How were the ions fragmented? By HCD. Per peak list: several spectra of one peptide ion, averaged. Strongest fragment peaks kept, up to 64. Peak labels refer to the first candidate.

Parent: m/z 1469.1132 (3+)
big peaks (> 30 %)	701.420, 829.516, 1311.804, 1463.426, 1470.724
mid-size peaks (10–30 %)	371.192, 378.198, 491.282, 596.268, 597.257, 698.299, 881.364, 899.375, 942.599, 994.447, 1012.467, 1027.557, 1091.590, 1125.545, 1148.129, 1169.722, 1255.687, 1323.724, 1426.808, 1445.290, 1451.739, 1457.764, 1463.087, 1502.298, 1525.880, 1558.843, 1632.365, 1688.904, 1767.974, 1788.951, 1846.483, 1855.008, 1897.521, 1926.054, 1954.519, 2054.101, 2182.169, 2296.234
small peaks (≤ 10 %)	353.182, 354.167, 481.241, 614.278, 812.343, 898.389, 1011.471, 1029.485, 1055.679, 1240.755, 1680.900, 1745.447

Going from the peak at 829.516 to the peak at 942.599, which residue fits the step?
The spacing of 113.083 matches leucine or isoleucine (L/I), whose residue mass is 113.084.

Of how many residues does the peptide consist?
43 residues.

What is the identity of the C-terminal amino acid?
It is lysine (K).

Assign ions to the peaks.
[(353.182, "b(3)-H2O"), (354.167, "b(3)-NH3"), (371.192, "b(3)"), (378.198, "y(4)"), (481.241, "b(4)-H2O"), (491.282, "y(5)"), (596.268, "b(5)-H2O"), (597.257, "b(5)-NH3"), (614.278, "b(5)"), (698.299, "b(6)-NH3"), (701.420, "y(7)"), (812.343, "b(7)-NH3"), (829.516, "y(8)"), (898.389, "b(8)-H2O"), (899.375, "b(8)-NH3"), (942.599, "y(9)"), (1011.471, "b(9)-H2O"), (1012.467, "b(9)-NH3"), (1027.557, "y(22)++"), (1029.485, "b(9)"), (1055.679, "y(10)"), (1091.590, "y(24)++"), (1125.545, "b(10)-NH3"), (1148.129, "y(25)++"), (1169.722, "y(11)"), (1240.755, "y(12)"), (1311.804, "y(13)"), (1323.724, "y(28)++"), (1426.808, "y(14)"), (1463.087, "prec-H2O+++"), (1463.426, "prec-NH3+++"), (1502.298, "y(31)++"), (1525.880, "y(15)"), (1558.843, "y(32)++"), (1632.365, "y(33)++"), (1688.904, "y(34)++"), (1745.447, "y(35)++"), (1767.974, "y(18)"), (1788.951, "b(35)++"), (1855.008, "y(19)"), (1926.054, "y(20)"), (2054.101, "y(22)"), (2182.169, "y(24)")]

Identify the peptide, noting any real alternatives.
QLEQDTNSILFIDEIHTIIGAGAASGGQVDAANLIKPLLSSGK
Confidence in the match: 99%
Other candidates: none close

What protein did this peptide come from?
ATP-dependent Clp protease ATP-binding subunit ClpA (clpA, P0ABH9), residues 273 to 315.